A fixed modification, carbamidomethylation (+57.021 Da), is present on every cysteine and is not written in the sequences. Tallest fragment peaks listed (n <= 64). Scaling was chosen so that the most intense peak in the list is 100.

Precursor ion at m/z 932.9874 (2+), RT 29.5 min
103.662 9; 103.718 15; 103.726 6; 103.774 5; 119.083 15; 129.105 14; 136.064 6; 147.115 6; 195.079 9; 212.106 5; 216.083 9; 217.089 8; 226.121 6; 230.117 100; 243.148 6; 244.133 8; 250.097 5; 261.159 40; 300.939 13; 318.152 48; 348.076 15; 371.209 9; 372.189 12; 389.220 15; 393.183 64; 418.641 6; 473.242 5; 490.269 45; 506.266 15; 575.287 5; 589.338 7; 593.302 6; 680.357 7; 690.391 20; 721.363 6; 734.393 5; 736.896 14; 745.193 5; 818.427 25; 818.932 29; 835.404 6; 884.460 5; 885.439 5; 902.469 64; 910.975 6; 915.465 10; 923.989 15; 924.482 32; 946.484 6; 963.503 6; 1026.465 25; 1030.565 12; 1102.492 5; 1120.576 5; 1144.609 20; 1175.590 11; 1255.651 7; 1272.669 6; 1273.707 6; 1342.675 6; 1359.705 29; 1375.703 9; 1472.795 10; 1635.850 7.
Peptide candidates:
#1 TQYLSQNKPDTVTQNK: 0.99
PTMs: none
Chemical formula: C79H129N23O29
Precursor mass error: +14.8 ppm
Matched intensity: 75%
Observed mass: 1863.960 Da
Marked peaks: 129.105: y1-H2O; 147.115: y1; 212.106: b2-H2O; 230.117: b2; 243.148: y2-H2O; 244.133: y2-NH3; 261.159: y2; 371.209: y3-H2O; 372.189: y3-NH3; 389.220: y3; 393.183: b3; 473.242: y4-NH3; 490.269: y4; 506.266: b4; 575.287: b5-H2O; 589.338: y5; 593.302: b5; 680.357: y12^2; 690.391: y6; 721.363: b6; 736.896: y13^2; 818.427: y14^2; 818.932: y14^2+i; 835.404: b7; 884.460: y8-H2O; 885.439: y8-NH3; 902.469: y8; 923.989: p-H2O^2; 924.482: p-NH3^2; 946.484: b8-NH3; 963.503: b8; 1030.565: y9; 1144.609: y10; 1175.590: b10; 1255.651: y11-NH3; 1272.669: y11; 1342.675: y12-NH3; 1359.705: y12; 1375.703: b12; 1472.795: y13; 1635.850: y14

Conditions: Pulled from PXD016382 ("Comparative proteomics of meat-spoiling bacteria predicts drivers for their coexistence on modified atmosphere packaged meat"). Conditions of this sample: material: bacterial cells; medium: meat simulation medium; time: exponential growth phase. Proteins were proteolysed with trypsin. The peptide ions were fragmented by HCD; the mass spectrometer was Q Exactive HF-X.